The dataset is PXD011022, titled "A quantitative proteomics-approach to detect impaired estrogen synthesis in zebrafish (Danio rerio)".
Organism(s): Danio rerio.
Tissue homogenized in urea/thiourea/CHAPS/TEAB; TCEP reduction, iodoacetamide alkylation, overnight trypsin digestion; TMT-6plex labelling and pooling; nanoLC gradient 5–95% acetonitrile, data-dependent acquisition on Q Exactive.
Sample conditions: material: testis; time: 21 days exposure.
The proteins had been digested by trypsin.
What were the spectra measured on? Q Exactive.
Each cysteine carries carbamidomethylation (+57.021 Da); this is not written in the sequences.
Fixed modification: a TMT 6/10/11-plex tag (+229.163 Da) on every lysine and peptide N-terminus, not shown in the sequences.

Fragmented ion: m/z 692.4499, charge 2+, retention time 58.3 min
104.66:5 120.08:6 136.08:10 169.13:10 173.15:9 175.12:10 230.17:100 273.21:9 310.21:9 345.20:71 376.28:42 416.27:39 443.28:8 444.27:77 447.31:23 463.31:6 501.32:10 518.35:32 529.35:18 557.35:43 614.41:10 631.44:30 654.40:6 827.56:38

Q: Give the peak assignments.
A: {"tag ion": 230.17, "int. VLP": 310.21, "b1": 345.20, "y1": 376.28, "a2": 416.27, "b2": 444.27, "y2": 447.31, "y3-NH3": 501.32, "y3": 518.35, "a3": 529.35, "b3": 557.35, "y4-NH3": 614.41, "y4": 631.44, "b4": 654.40, "y6": 827.56}

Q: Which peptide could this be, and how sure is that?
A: DVLPVLAAK
Confidence in the match: near certain, 99%

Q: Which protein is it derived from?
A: Programmed cell death 6-interacting protein (pdcd6ip, A0A8M2B6D5), residues 242 to 250.